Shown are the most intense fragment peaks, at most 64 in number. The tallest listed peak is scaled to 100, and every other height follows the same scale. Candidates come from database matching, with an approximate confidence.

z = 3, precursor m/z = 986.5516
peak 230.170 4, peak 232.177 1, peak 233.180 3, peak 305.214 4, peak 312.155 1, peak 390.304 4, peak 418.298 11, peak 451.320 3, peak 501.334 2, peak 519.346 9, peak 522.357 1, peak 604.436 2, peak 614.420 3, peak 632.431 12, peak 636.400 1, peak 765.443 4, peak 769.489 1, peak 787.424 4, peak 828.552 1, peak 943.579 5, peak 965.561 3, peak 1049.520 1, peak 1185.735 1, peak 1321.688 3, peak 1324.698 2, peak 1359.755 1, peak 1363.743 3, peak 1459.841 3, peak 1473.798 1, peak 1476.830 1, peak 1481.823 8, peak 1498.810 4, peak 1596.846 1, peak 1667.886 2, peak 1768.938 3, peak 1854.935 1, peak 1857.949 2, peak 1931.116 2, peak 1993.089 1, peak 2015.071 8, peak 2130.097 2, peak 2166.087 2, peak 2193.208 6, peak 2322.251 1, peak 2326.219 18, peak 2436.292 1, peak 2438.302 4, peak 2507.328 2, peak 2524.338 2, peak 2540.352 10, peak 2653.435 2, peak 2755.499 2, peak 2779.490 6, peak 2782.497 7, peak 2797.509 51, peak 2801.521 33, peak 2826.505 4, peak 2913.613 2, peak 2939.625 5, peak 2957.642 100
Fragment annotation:
2957.642 → precursor
2326.219 → y15
632.431 → b3
418.298 → b1
2540.352 → y17
519.346 → b2
2015.071 → y12
2193.208 → b14
943.579 → b6
390.304 → a1
305.214 → intact tag
1498.810 → b11
765.443 → y4
1459.841 → y7
614.420 → b3-H2O
451.320 → y1
1768.938 → y10
604.436 → a3
2507.328 → b17
1931.116 → b12
501.334 → b2-H2O
2130.097 → y13
1667.886 → y9
636.400 → y3
522.357 → y2
1596.846 → y8
2436.292 → b16
2322.251 → b15
828.552 → b5
312.155 → internal PVD
Top hit: (tmtpro)-ITLPVDFVTADK(tmtpro)FDENAK(tmtpro) and a sodium ion in place of a proton (+21.982 Da), position not fixed by the fragments
ID confidence: high
Alternative assignments: nothing close
Source protein: Phosphoglycerate kinase 1 (Pgk1, P16617) | Species: Rattus norvegicus | Measured neutral mass: 2956.633 Da

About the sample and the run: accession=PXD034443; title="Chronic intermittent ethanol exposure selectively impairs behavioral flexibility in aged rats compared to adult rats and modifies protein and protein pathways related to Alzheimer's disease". Source organism: Rattus norvegicus. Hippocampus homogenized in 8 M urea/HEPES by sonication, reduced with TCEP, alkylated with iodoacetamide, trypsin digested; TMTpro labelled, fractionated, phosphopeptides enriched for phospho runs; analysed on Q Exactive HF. The sample: material: hippocampus; time: aged (70 weeks old at start); tmt mix: ethanol gavage and water gavage rats; fraction: 11. Digestion enzyme: trypsin. Instrument | Q Exactive HF.